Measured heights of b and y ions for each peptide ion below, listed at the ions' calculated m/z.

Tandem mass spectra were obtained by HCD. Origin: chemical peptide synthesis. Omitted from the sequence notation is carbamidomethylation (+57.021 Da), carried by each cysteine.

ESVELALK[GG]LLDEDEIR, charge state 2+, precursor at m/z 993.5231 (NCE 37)
(1002.510;100)[y8+]  (661.315;74)[y5+]  (889.426;70)[y7+]  (1244.648;67)[y9+]
(1428.769;59)[y11+]  (1357.732;54)[y10+]  (776.342;47)[y6+]  (417.246;43)[y3+]
(288.203;40)[y2+]  (175.119;29)[y1+]  (316.150;24)[b3+]  (445.193;23)[b4+]
(532.273;21)[y4+]  (217.082;19)[b2+]  (1541.853;15)[y12+]  (629.314;10)[b6+]
(558.277;8)[b5+]  (1670.896;4)[y13+]  (622.828;3)[y9++]

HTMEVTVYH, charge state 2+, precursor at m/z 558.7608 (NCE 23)
(156.077;100)[y1+]  (961.445;41)[b8+]  (878.408;35)[y7+]  (239.114;28)[b2+]
(319.140;25)[y2+]  (979.455;21)[y8+]  (798.381;11)[b7+]  (519.256;7)[y4+]
(699.313;7)[b6+]  (598.265;5)[b5+]  (618.325;5)[y5+]

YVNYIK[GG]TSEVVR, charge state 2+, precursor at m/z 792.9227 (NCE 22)
(661.857;100)[y10++]  (932.516;98)[y7+]  (690.378;52)[y6+]  (1045.600;50)[y8+]
(653.329;37)[b5+]  (377.182;35)[b3+]  (1208.663;30)[y9+]  (540.245;29)[b4+]
(1322.706;23)[y10+]  (263.139;20)[b2+]  (895.467;20)[b6+]  (589.330;18)[y5+]
(175.119;16)[y1+]  (711.391;12)[y11++]  (604.835;11)[y9++]  (274.187;9)[y2+]
(373.256;8)[y3+]  (502.298;8)[y4+]  (523.304;8)[y8++]  (996.515;8)[b7+]
(1212.589;7)[b9+]  (1410.726;7)[b11+]  (1311.658;4)[b10+]